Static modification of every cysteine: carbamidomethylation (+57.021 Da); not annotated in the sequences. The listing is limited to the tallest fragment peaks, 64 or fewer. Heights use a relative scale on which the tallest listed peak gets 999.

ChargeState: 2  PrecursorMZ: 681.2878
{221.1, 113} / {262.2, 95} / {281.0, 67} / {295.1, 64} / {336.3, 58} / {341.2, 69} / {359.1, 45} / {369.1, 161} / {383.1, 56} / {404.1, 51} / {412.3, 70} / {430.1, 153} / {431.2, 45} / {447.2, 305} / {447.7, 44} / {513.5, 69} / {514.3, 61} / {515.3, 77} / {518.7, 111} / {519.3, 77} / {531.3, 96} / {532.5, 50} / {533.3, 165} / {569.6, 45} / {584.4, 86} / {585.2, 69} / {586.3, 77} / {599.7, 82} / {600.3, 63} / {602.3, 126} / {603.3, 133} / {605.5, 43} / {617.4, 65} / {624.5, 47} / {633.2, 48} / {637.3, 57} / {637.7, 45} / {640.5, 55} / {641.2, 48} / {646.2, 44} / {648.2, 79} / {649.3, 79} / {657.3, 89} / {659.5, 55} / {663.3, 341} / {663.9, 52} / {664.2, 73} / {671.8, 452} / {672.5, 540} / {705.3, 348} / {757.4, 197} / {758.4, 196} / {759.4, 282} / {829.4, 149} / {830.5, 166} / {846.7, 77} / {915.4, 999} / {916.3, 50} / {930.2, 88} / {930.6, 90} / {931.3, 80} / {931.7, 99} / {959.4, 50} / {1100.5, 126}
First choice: M[Oxidation]NGQPLGDENDR
Confidence: 99%
Mass error: -4.9 ppm
Bonds covered: 6 of 11
Organism: Prymnesium parvum
Marked peaks: y3 (404.1) | y4 (533.3) | y5 (648.2) | y6 (705.3) | y8 (915.4) | y10 (1100.5) | b2 (262.2) | b4 (447.2) | b6 (657.3) | b8 (829.4) | y4-H2O (515.3) | b4-NH3 (430.1) | precursor-H2O++ (672.5) | b4-NH3 isotope (431.2) | y8 isotope (916.3)

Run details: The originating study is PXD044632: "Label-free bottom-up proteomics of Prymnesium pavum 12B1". The origin of the sample is Prymnesium parvum. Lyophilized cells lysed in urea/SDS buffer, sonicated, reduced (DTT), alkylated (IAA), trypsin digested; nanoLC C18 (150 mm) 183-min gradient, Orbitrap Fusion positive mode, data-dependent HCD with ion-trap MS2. Recorded for this sample: strain: 12B1; material: lyophilized cell pellet; extract: tryptic peptides (urea/SDS lysate). Digestion of the proteins employed trypsin. The mass spectrometer used was Orbitrap Fusion, with CID as the fragmentation method. Fragment masses are of low resolution, good to about 0.5 m/z.